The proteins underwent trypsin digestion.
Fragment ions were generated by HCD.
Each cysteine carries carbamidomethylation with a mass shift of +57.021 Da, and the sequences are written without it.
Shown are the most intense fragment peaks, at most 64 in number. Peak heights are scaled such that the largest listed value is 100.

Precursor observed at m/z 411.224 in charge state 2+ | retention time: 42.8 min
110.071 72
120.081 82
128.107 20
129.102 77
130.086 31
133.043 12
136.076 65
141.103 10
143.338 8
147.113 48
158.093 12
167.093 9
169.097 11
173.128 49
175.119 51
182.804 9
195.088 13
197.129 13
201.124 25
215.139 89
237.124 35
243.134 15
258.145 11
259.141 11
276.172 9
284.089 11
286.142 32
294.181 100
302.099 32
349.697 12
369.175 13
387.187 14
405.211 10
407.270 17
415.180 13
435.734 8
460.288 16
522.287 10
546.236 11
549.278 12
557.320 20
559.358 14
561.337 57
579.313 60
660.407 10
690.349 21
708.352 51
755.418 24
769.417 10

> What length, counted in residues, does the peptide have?
Residue count: 7.

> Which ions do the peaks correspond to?
147.113 [y1]; 294.181 [y2]; 407.270 [y3]; 522.287 [y4]; 579.313 [y5]; 708.352 [y6]; 243.134 [b2]; 415.180 [b4]; 129.102 [y1-H2O]; 130.086 [y1-NH3]; 276.172 [y2-H2O]; 690.349 [y6-H2O]; 215.139 [a2]; 387.187 [a4]; 284.089 [int. EGD-H2O]; 286.142 [int. GDI]; 302.099 [int. EGD]; 120.081 [imm(F)]

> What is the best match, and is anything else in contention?
LEGDIFK [98%]

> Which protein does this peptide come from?
Leucine-rich repeat neuronal protein 4 (LRRN4, Q8WUT4), residues 244 to 250.